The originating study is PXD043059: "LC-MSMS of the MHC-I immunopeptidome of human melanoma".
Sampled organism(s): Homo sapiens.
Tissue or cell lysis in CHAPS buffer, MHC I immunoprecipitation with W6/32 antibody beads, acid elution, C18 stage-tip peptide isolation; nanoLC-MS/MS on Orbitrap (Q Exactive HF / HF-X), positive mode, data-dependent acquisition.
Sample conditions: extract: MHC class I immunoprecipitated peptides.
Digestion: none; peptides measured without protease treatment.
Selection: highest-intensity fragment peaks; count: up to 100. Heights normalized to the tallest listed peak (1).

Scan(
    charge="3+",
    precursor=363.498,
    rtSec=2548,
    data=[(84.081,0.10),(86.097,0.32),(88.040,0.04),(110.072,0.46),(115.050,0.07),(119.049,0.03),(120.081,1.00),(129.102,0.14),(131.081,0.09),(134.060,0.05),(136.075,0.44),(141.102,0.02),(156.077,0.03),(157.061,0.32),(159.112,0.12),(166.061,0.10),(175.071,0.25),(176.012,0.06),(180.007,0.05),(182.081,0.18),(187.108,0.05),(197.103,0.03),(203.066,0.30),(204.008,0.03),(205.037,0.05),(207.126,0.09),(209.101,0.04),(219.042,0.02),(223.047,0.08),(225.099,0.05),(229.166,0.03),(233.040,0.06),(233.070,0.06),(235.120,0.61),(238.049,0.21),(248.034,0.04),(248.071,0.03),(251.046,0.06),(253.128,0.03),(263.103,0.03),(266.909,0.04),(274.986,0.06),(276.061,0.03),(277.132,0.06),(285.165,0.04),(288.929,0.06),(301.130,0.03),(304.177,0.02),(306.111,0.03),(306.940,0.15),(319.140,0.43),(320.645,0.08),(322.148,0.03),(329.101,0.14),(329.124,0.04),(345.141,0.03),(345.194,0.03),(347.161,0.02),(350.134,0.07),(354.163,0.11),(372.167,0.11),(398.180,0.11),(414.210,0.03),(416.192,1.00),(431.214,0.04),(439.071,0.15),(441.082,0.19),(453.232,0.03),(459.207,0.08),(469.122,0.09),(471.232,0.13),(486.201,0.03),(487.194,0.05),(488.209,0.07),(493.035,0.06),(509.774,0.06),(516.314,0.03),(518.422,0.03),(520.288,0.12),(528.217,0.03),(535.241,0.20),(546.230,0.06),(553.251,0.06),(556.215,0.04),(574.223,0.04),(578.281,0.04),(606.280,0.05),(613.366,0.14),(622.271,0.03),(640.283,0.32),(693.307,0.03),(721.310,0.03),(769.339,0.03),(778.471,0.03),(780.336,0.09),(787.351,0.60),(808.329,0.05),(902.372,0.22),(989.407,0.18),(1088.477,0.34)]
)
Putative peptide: VSDFSHPHY
How sure: 99%
Calculated monoisotopic mass: 1087.4723 Da
Bonds covered: 8 of 8
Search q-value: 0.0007
Protein's organism: Homo sapiens
Precursor neutral mass: 1087.472 Da
Assigned peaks: 120.081 = immonium F; 416.192 = y3; 235.120 = internal HP; 787.351 = y6; 110.072 = immonium H; 136.075 = immonium Y; 319.140 = y2; 1088.477 = precursor; 640.283 = y5; 203.066 = internal SD; 175.071 = internal SD-CO; 902.372 = y7; 535.241 = y4-H2O; 182.081 = y1; 989.407 = y8; 159.112 = a2; 398.180 = y3-H2O; 372.167 = internal FSH; 207.126 = internal HP-CO; 320.645 = y5++; 459.207 = internal SHPH; 350.134 = internal SDF; 277.132 = y4++; 553.251 = y4; 225.099 = internal SH; 187.108 = b2; 487.194 = internal DFSH; 88.040 = immonium D; 263.103 = internal DF; 301.130 = y2-H2O; 622.271 = y5-H2O; 486.201 = y8-H2O++; 197.103 = internal SH-CO; 322.148 = internal SHP; 769.339 = y6-H2O